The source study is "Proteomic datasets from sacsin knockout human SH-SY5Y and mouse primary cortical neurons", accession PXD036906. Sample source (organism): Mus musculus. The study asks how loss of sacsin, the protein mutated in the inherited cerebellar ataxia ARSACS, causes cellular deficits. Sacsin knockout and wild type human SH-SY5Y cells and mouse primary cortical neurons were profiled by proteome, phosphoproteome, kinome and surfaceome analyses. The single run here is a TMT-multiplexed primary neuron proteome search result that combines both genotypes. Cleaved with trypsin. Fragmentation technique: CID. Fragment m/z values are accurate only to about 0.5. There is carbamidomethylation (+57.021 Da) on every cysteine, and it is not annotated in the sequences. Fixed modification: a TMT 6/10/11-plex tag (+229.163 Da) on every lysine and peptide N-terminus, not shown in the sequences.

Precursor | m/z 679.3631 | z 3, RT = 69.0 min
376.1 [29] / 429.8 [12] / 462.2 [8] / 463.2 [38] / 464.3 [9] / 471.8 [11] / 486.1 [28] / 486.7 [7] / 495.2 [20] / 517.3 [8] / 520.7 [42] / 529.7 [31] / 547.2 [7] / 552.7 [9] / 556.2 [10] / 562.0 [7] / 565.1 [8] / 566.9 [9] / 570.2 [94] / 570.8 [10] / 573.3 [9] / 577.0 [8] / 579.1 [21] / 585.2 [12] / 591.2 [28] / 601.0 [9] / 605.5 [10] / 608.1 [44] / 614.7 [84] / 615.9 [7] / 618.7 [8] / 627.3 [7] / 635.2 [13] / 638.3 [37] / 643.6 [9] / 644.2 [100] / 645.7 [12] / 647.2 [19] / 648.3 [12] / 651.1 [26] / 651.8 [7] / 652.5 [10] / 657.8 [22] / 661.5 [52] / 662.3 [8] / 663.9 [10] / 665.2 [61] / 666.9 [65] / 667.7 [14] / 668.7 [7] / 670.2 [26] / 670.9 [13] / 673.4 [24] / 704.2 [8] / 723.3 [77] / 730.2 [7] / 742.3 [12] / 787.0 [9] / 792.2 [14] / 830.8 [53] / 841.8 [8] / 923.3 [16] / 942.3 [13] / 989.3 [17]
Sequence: YNIEYQEYLQSK - 90%
Chemical formula: C88[13C]8H144N18[15N]2O28 | Monoisotopic mass: 2035.0668 Da | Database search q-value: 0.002 | Source protein: AMSH-like protease (Stambpl1, Q76N33)
What each peak is: 376.1 y1 | 463.2 y2 | 464.3 y2 iso1 | 520.7 b6++ | 573.3 y3-H2O | 585.2 b7++ | 591.2 y3 | 644.2 y8++ | 666.9 b8++ | 673.4 prec-H2O+++ | 704.2 y4 | 723.3 b9++ | 830.8 b11++